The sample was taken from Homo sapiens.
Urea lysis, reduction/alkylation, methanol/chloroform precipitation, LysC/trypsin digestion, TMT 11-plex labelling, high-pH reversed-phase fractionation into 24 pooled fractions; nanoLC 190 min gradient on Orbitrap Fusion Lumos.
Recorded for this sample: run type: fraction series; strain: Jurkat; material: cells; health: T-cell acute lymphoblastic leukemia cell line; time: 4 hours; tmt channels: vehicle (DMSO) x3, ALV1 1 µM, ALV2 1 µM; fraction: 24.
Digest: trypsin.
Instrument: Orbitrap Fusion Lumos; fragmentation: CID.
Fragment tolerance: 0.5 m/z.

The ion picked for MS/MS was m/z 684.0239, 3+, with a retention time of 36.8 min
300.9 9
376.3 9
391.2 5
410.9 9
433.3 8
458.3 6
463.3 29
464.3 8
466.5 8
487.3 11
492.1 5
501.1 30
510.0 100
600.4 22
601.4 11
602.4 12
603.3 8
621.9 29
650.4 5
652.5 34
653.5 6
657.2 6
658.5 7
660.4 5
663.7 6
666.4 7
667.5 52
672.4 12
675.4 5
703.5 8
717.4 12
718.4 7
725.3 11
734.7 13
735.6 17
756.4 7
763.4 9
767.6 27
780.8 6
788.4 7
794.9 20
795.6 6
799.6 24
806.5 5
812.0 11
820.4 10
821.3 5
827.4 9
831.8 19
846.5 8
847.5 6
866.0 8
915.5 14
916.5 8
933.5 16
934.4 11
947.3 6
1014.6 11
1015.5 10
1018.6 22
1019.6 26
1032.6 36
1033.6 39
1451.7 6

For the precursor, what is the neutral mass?
2049.050 Da, found by subtracting 1.00728 from the m/z and multiplying the difference by 3.

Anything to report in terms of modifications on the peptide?
Yes. Mods: a TMT 6/10/11-plex tag on the N-terminus and a TMT 6/10/11-plex tag on K15.

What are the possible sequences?
[+229.1629]-TVGDDESVPTGYHSK[+229.1629]
Confidence in the match: 99%
Other candidates: none found

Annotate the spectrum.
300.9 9 y3++
376.3 9 y1
391.2 5 none
410.9 9 y5++
433.3 8 none
458.3 6 b7-H2O++
463.3 29 y2
464.3 8 y2 13C
466.5 8 none
487.3 11 b3
492.1 5 none
501.1 30 none
510.0 100 y7++
600.4 22 y3
601.4 11 y3 13C
602.4 12 b4
603.3 8 none
621.9 29 none
650.4 5 none
652.5 34 none
653.5 6 none
657.2 6 none
658.5 7 y10-H2O++
660.4 5 none
663.7 6 none
666.4 7 none
667.5 52 y10++
672.4 12 none
675.4 5 none
703.5 8 none
717.4 12 b5
718.4 7 b5 13C
725.3 11 none
734.7 13 none
735.6 17 none
756.4 7 none
763.4 9 y4
767.6 27 none
780.8 6 none
788.4 7 none
794.9 20 b13++
795.6 6 none
799.6 24 none
806.5 5 none
812.0 11 none
820.4 10 y5
821.3 5 y5 13C
827.4 9 none
831.8 19 none
846.5 8 b6
847.5 6 none
866.0 8 none
915.5 14 b7-H2O
916.5 8 b7-H2O 13C
933.5 16 b7
934.4 11 b7 13C
947.3 6 none
1014.6 11 b8-H2O
1015.5 10 none
1018.6 22 y7
1019.6 26 none
1032.6 36 b8
1033.6 39 none
1451.7 6 none